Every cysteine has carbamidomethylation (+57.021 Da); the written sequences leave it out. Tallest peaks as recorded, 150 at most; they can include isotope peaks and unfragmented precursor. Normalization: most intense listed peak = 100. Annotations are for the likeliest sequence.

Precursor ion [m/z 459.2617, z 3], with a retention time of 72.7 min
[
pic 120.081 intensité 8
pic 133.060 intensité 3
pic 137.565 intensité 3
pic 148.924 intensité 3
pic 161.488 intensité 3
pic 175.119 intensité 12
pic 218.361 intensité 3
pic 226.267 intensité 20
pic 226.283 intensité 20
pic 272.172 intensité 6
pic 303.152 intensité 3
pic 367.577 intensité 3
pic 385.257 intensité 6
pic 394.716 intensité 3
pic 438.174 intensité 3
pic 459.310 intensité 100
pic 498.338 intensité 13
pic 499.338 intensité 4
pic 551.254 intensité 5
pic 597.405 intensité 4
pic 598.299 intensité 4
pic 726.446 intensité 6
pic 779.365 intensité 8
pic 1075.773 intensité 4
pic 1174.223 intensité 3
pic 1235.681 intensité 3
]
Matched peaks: y1 175.119, y2 272.172, y3 385.257, b4 438.174, y4 498.338, y4+i 499.338, b5 551.254, y5 597.405, y6 726.446, b7 779.365
Candidate sequences:
1) DQGHIVEVILPR (prob. 0.99)
Modified residues: none
Elemental formula: C61H102N18O18
Precursor mass error: +1.0 ppm
Bonds covered: 8 of 11
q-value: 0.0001
Measured neutral mass: 1374.763 Da

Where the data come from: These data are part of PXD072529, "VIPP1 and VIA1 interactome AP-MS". Organisms in this study: Synechocystis sp. PCC 6803 and Chlamydomonas reinhardtii. Enzymatic digestion was performed using trypsin. Fragmentation mode: HCD.